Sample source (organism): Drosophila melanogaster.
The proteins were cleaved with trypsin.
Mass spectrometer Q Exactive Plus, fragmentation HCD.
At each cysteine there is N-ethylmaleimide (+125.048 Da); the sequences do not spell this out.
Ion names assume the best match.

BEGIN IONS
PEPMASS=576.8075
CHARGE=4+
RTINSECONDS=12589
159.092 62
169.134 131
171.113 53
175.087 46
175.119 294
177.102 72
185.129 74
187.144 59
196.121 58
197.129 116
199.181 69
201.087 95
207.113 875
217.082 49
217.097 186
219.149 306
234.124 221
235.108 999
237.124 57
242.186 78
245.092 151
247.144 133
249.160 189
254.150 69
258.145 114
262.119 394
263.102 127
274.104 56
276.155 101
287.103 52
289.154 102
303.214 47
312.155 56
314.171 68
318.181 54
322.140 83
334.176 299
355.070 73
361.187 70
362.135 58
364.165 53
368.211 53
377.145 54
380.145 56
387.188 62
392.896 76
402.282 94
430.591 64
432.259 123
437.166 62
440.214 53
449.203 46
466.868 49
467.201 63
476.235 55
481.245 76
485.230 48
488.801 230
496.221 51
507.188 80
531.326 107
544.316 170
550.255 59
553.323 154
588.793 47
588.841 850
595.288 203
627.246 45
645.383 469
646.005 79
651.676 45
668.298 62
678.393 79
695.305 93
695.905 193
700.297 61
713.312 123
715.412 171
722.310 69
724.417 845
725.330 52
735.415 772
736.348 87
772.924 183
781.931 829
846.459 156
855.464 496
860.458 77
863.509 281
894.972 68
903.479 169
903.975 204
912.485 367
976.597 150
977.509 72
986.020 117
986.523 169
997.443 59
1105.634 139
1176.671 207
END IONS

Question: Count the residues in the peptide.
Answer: Peptide length = 20 residues.

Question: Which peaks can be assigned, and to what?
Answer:
m/z 175.119: y1 +R
m/z 303.214: y2 +K
m/z 402.282: y3 +V
m/z 531.326: y4 +E
m/z 678.393: y5 +F
m/z 735.415: y6 +G
m/z 368.211: y6++
m/z 863.509: y7 +K
m/z 432.259: y7++
m/z 976.597: y8 +L
m/z 488.801: y8++
m/z 1105.634: y9 +E
m/z 553.323: y9++
m/z 1176.671: y10 +A
m/z 588.841: y10++
m/z 392.896: y10+++
m/z 645.383: y11++ +L
m/z 430.591: y11+++
m/z 695.905: y12++ +T
m/z 724.417: y13++ +G
m/z 781.931: y14++ +D
m/z 855.464: y15++ +F
m/z 912.485: y16++ +N
m/z 986.020: y17++ +F
m/z 235.108: b2 +YA
m/z 334.176: b3 +V
m/z 481.245: b4 +F
m/z 595.288: b5 +N
m/z 544.316: y9-H2O++
m/z 715.412: y13-H2O++
m/z 772.924: y14-H2O++
m/z 846.459: y15-H2O++
m/z 903.479: y16-H2O++
m/z 903.975: y16-NH3++
m/z 977.509: y17-NH3++
m/z 217.097: b2-H2O
m/z 725.330: b6-NH3
m/z 997.443: b9-H2O
m/z 207.113: a2
m/z 171.113: internal-AV
m/z 185.129: internal-LA
m/z 201.087: internal-AE
m/z 219.149: internal-VF-CO
m/z 234.124: internal-FN-CO
m/z 242.186: internal-LK
m/z 247.144: internal-VF
m/z 262.119: internal-FN
m/z 263.102: internal-FD
m/z 274.104: internal-DGT
m/z 314.171: internal-LAE
m/z 318.181: internal-AVF
m/z 361.187: internal-VFN
m/z 377.145: internal-NFD
m/z 387.188: internal-DGTL
m/z 986.523: y17++ iso1

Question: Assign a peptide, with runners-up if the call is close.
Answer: {"YAVFNFDGTLAELKGFEVKR": 0.99}

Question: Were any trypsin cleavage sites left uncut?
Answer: The peptide has 2, after K14 and K19.

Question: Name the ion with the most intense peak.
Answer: Peak at m/z 235.108, assigned b2: the first 2 residues (YA), charge 1+.

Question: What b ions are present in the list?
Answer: b2, b3, b4 and b5.

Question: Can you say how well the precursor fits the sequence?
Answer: The error is +2.5 ppm relative to the theoretical m/z of 576.8060.